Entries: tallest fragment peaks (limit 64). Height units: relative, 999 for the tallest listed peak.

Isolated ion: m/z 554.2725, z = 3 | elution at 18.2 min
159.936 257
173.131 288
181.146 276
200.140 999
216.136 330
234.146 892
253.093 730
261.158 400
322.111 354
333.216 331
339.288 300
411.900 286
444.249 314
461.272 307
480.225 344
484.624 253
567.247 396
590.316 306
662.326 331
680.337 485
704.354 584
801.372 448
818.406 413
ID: NIDHSIYNNEQVSK (99%)
Mods: none
Elemental formula: C70H109N21O26
Mass error: +6.3 ppm
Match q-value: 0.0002
Identified fragments:
ion	m/z
y2 +SK	234.146
y3 +V	333.216
y4 +Q	461.272
y5 +E	590.316
y6 +N	704.354
y7 +N	818.406
b4	480.225
b5 +S	567.247
b6 +I	680.337
y2-H2O	216.136
y4-NH3	444.249
y7-NH3	801.372
b6-H2O	662.326
a2	200.140
int DH	253.093

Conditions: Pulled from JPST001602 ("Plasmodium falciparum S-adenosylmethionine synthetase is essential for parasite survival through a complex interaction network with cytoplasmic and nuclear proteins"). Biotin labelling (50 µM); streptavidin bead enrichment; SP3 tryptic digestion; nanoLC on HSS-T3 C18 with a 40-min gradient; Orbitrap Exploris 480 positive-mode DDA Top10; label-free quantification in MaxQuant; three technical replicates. Sample conditions: organism: Plasmodium falciparum; strain: NF54; extract: streptavidin pull-down of biotinylated proteins; method: nanoLC-MS/MS Orbitrap Exploris 480 DDA positive mode. Cleaved with trypsin. These are HCD spectra.